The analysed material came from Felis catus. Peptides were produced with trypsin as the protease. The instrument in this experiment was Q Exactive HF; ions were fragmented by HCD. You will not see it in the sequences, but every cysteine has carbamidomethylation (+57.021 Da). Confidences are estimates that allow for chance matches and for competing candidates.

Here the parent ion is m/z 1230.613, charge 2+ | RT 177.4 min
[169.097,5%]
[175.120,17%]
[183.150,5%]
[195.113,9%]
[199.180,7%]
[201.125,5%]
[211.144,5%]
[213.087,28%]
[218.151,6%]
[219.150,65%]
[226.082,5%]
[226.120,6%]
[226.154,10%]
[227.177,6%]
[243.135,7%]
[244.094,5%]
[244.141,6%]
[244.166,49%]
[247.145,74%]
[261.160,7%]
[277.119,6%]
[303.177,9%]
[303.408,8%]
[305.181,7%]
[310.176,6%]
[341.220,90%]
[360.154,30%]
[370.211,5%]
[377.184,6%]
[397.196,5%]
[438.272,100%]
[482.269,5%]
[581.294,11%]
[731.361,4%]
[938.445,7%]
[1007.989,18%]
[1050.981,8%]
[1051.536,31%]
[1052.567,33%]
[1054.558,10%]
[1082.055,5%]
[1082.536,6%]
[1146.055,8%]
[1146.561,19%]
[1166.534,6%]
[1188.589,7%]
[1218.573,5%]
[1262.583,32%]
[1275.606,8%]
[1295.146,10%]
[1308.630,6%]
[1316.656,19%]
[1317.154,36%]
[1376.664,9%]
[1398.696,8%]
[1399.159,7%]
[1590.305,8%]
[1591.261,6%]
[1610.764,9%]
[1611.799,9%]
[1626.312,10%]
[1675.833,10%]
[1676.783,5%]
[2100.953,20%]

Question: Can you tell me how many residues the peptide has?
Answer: It has 21 residues.

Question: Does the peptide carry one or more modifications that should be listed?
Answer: No reportable modification.

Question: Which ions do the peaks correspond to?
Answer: 218.151 is y(2); 305.181 is y(3); 581.294 is y(5); 938.445 is y(8); 1051.536 is y(9); 1188.589 is y(10); 1275.606 is y(11); 1376.664 is y(12); 1610.764 is y(14); 2100.953 is y(18); 1050.981 is y(18)^2; 247.145 is b(2); 201.125 is y(2)-NH3; 219.150 is a(2); 360.154 is int(PDF)

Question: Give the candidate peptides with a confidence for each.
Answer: FVIPDFMSFTSHIDELFESAK
Chance of being right: 0.99
Lower-ranked matches: none in contention

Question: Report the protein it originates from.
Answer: glutaminase (GLS, A0ABI7ZHV7), residues 222 to 242.